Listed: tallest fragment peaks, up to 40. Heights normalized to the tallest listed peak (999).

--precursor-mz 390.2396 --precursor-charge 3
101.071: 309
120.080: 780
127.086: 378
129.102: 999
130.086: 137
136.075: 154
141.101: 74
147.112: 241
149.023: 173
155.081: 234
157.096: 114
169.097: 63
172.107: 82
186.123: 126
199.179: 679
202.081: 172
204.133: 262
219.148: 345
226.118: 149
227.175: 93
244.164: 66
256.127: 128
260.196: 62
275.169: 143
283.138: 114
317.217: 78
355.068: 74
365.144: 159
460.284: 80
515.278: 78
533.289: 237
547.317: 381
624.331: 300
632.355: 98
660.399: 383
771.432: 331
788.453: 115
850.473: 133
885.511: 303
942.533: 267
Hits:
1) LLGPQLSK[+57.0215]AGK, 0.90
Modifications: carbamidomethylation on K8
Elemental formula: C52H93N15O15
Monoisotopic mass: 1167.6976 Da
Bond coverage: 9 of 10
From protein: Ribosomal protein (DASC09_042810, A0AAV5QQF4)
Peaks accounted for:
101.071,immonium Q
129.102,y1-H2O
130.086,y1-NH3
147.112,y1
186.123,y2-H2O
199.179,a2
204.133,y2
227.175,b2
275.169,y3
283.138,internal-GPQ
460.284,y4
547.317,y5
660.399,y6
771.432,y7-NH3
788.453,y7
885.511,y8
942.533,y9

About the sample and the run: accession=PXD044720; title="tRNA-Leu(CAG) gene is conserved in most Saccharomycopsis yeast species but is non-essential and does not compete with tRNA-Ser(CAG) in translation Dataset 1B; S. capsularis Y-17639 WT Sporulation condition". organism=Saccharomycopsis capsularis. Experimental condition: strain: Y-17639; genotype: wild type; material: cells; medium: YM agar; time: 24 days; condition: sporulation. The protease used was trypsin. The peptides were measured on Q Exactive. Fragment peaks have been charge-reduced to 1+ wherever their charge could be determined.